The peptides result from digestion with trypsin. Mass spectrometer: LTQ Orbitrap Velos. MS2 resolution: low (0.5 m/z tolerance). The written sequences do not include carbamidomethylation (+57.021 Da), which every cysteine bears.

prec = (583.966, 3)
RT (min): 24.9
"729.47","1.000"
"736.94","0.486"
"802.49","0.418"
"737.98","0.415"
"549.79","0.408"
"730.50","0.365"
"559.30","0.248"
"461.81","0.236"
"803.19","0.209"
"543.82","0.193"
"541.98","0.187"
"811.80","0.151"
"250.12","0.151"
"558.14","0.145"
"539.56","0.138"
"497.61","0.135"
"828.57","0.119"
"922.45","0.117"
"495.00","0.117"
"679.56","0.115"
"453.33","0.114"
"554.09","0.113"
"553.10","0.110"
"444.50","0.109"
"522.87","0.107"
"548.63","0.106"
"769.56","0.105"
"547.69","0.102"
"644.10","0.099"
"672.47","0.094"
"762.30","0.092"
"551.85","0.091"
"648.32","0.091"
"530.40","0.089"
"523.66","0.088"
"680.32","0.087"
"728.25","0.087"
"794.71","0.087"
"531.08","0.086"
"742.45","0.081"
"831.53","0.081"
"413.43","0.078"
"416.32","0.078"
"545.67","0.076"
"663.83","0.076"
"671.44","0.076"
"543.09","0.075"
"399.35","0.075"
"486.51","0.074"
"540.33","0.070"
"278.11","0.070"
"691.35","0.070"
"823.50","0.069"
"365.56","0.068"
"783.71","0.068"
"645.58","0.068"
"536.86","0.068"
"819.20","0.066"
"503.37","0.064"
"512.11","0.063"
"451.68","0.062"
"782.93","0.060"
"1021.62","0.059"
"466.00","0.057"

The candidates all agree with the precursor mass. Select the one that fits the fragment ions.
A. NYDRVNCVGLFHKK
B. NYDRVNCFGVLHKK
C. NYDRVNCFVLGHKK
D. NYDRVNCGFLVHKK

NYDRVNCVGLFHKK (A). Matched b and y ions per candidate: 18 for A, 12 for B, 12 for C and 12 for D.

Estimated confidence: very high
Annotation: 250.12: a2; 278.11: b2; 461.81: b7^2; 495.00: y8^2; 551.85: y9^2; 559.30: y4; 648.32: b5; 672.47: y5; 679.56: y11^2; 729.47: y6; 730.50: y6 M+1; 736.94: y12^2; 762.30: b6; 802.49: b13^2; 828.57: y7; 922.45: b7; 1021.62: b8